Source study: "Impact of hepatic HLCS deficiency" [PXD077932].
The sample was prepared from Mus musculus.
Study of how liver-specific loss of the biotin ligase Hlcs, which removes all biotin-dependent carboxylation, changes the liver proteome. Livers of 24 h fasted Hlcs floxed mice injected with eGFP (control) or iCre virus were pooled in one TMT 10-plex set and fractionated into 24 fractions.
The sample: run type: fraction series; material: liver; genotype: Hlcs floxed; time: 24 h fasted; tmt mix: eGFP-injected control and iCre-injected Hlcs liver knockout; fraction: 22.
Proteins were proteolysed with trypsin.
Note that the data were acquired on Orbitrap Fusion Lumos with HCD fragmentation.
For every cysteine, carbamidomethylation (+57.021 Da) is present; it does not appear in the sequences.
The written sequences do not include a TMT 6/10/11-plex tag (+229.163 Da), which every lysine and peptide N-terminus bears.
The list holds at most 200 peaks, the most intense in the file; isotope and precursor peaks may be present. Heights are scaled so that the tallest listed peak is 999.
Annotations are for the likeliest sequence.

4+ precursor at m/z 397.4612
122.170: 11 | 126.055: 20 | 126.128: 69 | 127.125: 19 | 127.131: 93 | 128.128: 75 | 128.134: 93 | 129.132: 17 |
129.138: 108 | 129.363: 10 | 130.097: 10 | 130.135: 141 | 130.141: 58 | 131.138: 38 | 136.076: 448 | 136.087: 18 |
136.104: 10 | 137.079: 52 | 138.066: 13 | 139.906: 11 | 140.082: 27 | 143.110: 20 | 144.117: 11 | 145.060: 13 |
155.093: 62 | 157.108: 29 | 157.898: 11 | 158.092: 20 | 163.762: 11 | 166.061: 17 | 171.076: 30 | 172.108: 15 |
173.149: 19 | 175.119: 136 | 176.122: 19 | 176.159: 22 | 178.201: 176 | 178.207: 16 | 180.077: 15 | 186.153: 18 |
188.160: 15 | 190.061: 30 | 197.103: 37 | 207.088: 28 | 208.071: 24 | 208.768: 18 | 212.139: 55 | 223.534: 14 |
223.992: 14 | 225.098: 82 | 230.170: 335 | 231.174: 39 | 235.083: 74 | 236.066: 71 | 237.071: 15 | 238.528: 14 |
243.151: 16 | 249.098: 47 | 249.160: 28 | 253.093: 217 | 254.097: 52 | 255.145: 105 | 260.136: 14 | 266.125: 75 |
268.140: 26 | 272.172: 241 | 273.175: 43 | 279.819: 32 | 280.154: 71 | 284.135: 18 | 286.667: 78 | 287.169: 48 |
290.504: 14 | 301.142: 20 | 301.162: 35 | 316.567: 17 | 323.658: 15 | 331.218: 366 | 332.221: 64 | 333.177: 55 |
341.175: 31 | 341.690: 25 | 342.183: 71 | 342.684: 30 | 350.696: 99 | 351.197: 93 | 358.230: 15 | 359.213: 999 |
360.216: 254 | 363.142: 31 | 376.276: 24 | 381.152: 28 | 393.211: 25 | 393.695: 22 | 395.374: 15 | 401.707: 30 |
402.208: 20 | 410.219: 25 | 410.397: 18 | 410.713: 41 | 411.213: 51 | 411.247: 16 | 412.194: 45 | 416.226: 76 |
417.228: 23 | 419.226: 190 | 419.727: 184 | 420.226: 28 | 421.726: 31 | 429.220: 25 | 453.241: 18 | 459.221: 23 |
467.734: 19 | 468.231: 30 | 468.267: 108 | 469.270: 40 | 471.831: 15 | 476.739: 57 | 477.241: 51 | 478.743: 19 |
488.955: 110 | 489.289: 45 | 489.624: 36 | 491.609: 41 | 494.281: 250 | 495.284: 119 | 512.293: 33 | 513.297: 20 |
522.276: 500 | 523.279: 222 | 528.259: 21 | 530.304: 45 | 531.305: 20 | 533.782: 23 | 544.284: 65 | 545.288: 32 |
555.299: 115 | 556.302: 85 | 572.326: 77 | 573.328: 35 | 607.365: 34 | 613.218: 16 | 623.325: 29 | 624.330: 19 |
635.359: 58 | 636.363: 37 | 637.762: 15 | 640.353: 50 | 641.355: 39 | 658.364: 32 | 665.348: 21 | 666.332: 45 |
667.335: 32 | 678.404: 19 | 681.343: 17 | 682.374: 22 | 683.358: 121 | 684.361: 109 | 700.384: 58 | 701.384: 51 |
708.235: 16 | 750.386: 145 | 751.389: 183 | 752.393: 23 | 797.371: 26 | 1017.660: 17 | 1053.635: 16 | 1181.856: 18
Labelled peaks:
  175.12 y1+
  272.17 y2+
  243.15 y4++
  572.33 y5+
  286.67 y5++
  700.38 y6+
  350.70 y6++
  419.23 y7++
  279.82 y7+++
  476.74 y8++
  359.21 b1+
  522.28 b2+
  635.36 b3+
  750.39 b4+
  157.11 y1-H2O+
  158.09 y1-NH3+
  255.15 y2-NH3+
  411.25 y3-NH3+
  468.27 y4-NH3+
  555.30 y5-NH3+
  682.37 y6-H2O+
  683.36 y6-NH3+
  341.69 y6-H2O++
  342.18 y6-NH3++
  410.22 y7-H2O++
  410.71 y7-NH3++
  467.73 y8-H2O++
  331.22 a1+
  494.28 a2+
  607.37 a3+
  145.06 int(SG)
  225.10 int(DH-CO)
  253.09 int(DH)
  266.13 int(HQ)
  301.16 int(SGR)
  381.15 int(DHQ)
  429.22 int(QSGR)
  136.08 Imm-Y
  230.17 intact tag
  126.13 reporter ion
  127.13 reporter ion
  127.13 reporter ion
  128.13 reporter ion
  128.13 reporter ion
  129.13 reporter ion
  129.14 reporter ion
  130.14 reporter ion
  130.14 reporter ion
  131.14 reporter ion
  137.08 Imm-Y 13C
  176.12 y1+ 13C
  231.17 intact tag 13C
  254.10 int(DH) 13C
  273.18 y2+ 13C
  287.17 y5++ 13C
  332.22 a1+ 13C
  342.68 y6-NH3++ 13C
  360.22 b1+ 13C
  419.73 y7++ 13C
  420.23 y7++ 13C2
  469.27 y4-NH3+ 13C
  477.24 y8++ 13C
  495.28 a2+ 13C
  523.28 b2+ 13C
  556.30 y5-NH3+ 13C
  573.33 y5+ 13C
  636.36 b3+ 13C
  684.36 y6-NH3+ 13C
  701.38 y6+ 13C
Best hit: EYLDHQSGRPR (confidence 0.99)
Modifications: only the fixed ones; From protein: Glycine N-acyltransferase-like protein (Gm4952, Q5FW57); Organism: Mus musculus; Observed mass: 1585.816 Da